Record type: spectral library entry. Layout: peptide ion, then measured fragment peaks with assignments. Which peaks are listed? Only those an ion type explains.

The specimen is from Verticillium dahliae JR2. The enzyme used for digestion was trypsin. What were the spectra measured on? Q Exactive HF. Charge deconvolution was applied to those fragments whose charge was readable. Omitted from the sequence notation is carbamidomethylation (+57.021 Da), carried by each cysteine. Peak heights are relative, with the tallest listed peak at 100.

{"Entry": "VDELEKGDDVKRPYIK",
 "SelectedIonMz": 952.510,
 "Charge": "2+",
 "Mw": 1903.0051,
 "m_z": [215.103, 344.145, 358.161, 457.229, 487.203, 520.313, 586.274, 676.414, 780.941, 804.510, 886.414, 902.980, 1001.433, 1018.604, 1133.634, 1190.653, 1318.747, 1384.708, 1429.770, 1447.792, 1644.825, 1671.905, 1689.916, 1729.912, 1757.907, 1904.012],
 "I": [2, 6, 1, 2, 1, 4, 2, 3, 2, 2, 2, 1, 3, 4, 2, 12, 11, 3, 1, 5, 2, 3, 11, 2, 7, 100],
 "ann": ["b2", "b3", "int. DEL", "b4", "int. DELE", "y4", "b5", "y5", "y13++", "y6", "b8", "y15++", "b9", "y8", "y9", "y10", "y11", "b12", "y12-H2O", "y12", "b14", "y14-H2O", "y14", "a15", "b15", "prec"]}
Confidence in the match: 99%

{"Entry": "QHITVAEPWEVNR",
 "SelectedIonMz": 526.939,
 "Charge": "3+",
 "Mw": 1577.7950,
 "m_z": [110.072, 159.092, 173.093, 175.119, 183.113, 201.087, 201.123, 248.115, 249.098, 251.149, 256.145, 266.126, 272.134, 284.140, 289.162, 343.668, 361.197, 362.181, 379.208, 388.231, 391.700, 395.169, 413.181, 462.245, 463.231, 499.265, 517.274, 561.312, 579.324, 632.351, 633.342, 650.363, 703.353, 761.392, 762.385, 779.407, 800.406, 911.443],
 "I": [7, 11, 6, 11, 3, 7, 3, 7, 14, 3, 15, 9, 5, 16, 6, 2, 3, 4, 13, 25, 1, 3, 5, 5, 7, 5, 62, 14, 10, 6, 6, 16, 59, 8, 6, 11, 100, 3],
 "ann": ["immonium H", "immonium W", "int. AE-CO", "y1", "int. TV-H2O", "int. AE", "int. TV", "b2-H2O", "b2-NH3", "int. HI", "int. PW-CO", "b2", "y2-NH3", "int. PW", "y2", "y5-NH3++", "b3-H2O", "b3-NH3", "b3", "y3", "y6-H2O++", "int. EPW-H2O", "int. EPW", "b4-H2O", "b4-NH3", "y4-H2O", "y4", "b5-H2O", "b5", "b6-H2O", "b6-NH3", "b6", "y5", "b7-H2O", "b7-NH3", "b7", "y6", "y7-H2O"]}
Confidence in the match: 99%

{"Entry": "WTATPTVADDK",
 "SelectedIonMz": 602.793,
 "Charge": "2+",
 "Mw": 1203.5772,
 "m_z": [84.081, 129.102, 130.086, 147.113, 159.091, 260.139, 262.139, 270.122, 288.134, 377.169, 448.203, 745.370, 917.455],
 "I": [39, 100, 25, 65, 87, 52, 21, 17, 55, 8, 15, 54, 28],
 "ann": ["immonium K-NH3", "y1-H2O", "y1-NH3", "y1", "immonium W", "a2", "y2", "b2-H2O", "b2", "y3", "y4", "y7", "y9"]}
Confidence in the match: 99%

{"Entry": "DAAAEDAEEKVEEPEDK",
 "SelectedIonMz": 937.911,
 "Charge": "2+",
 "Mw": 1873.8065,
 "m_z": [129.103, 130.086, 143.082, 147.113, 159.077, 187.072, 201.087, 227.103, 244.130, 258.109, 262.140, 272.124, 316.114, 329.145, 342.129, 373.173, 387.149, 391.183, 440.178, 445.156, 458.186, 470.228, 486.256, 488.235, 555.199, 573.213, 599.268, 617.277, 644.251, 728.305, 746.320, 755.291, 773.298, 902.343, 973.481, 1102.524, 1111.493, 1129.498, 1213.550, 1231.568, 1258.547, 1302.608, 1369.573, 1387.587, 1400.608, 1417.631, 1546.677, 1617.717, 1688.758, 1759.786],
 "I": [6, 6, 3, 11, 14, 35, 6, 4, 3, 60, 37, 4, 12, 27, 14, 4, 11, 4, 3, 4, 11, 6, 4, 100, 4, 11, 12, 20, 8, 4, 22, 3, 7, 9, 18, 21, 5, 17, 5, 21, 15, 33, 4, 28, 3, 42, 24, 32, 40, 13],
 "ann": ["y1-H2O", "y1-NH3", "int. AA", "y1", "a2", "b2", "int. AE", "int. EP", "y2-H2O", "b3", "y2", "int. AAE", "int. AED", "b4", "int. PED", "y3-H2O", "int. AAED", "y3", "b5-H2O", "int. EDAE", "b5", "y4-H2O", "int. EEKV", "y4", "b6-H2O", "b6", "y5-H2O", "y5", "b7", "y6-H2O", "y6", "b8-H2O", "b8", "b9", "y8", "y9", "b11-H2O", "b11", "y10-H2O", "y10", "b12", "y11", "b13-H2O", "b13", "y12-NH3", "y12", "y13", "y14", "y15", "y16"]}
Confidence in the match: 99%